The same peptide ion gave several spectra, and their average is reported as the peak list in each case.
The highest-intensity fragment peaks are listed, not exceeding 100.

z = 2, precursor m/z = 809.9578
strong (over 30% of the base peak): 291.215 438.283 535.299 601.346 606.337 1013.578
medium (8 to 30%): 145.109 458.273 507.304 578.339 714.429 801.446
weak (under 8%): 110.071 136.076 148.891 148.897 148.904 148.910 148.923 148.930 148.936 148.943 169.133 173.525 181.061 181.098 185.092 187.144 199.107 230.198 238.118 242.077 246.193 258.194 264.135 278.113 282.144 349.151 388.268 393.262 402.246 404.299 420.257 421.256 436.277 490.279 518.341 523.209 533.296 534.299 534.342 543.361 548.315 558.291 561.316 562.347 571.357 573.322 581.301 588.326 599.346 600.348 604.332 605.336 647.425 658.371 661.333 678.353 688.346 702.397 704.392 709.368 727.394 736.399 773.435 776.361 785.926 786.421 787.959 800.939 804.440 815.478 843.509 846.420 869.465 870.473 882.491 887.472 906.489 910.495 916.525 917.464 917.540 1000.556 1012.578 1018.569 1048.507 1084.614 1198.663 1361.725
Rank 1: (+144.10)-LYNAPTTIYFK(+144.10) - 99%
Chemical formula: C73[13C]6H119N15[15N]2O19 | Calculated mass: 1617.9010 Da | Backbone bonds with an ion: 10 of 10
Identified fragments: 606.34: b4+; 535.30: b3+; 601.35: y3+; 438.28: y2+; 1013.58: y7+; 291.22: y1+; 145.11: tag ion; 578.34: a4+; 714.43: y4+; 801.45: precursor-NH3++; 1084.61: y8+; 916.53: y6+; 258.19: b1+; 815.48: y5+; 421.26: b2+; 887.47: b7-H2O+; 230.20: a1+; 136.08: Imm-Y; 181.10: int PT-H2O; 1000.56: b8-H2O+; 588.33: b4-H2O+; 534.30: y8-NH3++; 1018.57: b8+; 786.42: b6-H2O+; 199.11: int PT; 1361.73: y10+; 1198.66: y9+; 278.11: int YN; 917.54: y6+ iso1; 804.44: b6+; 393.26: a2+; 349.15: int YNA

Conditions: Species of origin: Plasmodium falciparum. Fragmentation method: HCD.